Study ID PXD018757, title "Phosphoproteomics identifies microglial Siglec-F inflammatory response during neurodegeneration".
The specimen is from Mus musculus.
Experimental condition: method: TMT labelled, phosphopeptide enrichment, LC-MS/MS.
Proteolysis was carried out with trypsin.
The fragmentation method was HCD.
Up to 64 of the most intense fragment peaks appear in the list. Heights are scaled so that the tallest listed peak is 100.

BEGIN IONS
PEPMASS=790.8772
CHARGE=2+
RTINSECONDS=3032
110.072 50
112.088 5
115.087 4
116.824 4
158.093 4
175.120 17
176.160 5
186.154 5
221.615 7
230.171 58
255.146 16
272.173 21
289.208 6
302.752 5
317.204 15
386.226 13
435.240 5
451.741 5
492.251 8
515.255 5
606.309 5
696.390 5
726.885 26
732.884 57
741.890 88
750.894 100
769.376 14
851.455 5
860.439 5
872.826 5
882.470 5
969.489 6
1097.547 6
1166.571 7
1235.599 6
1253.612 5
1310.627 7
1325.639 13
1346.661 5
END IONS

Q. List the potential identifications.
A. [TMT6plex]-SS[Phospho]QSLHC[Carbamidomethyl]LSPR
Confidence: 0.95

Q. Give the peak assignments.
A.
175.120: y(1) +R
272.173: y(2) +P
769.376: y(6)
882.470: y(7) +L
969.489: y(8) +S
1097.547: y(9) +Q
317.204: b(1) +[TMT6plex]-S
158.093: y(1)-NH3
255.146: y(2)-NH3
1166.571: y(10)-H3PO4
386.226: b(2)-H3PO4
851.455: b(6)-H3PO4
606.309: b(9)-H3PO4++
289.208: a(1)
741.890: prec-H3PO4++
110.072: imm(H)
112.088: imm(R-NH3)
230.171: tag ion

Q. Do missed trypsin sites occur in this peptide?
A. Zero missed sites.

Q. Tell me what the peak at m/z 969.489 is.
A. m/z 969.489, ion y(8), the last 8 residues (SLHCLSPR), charge 1+.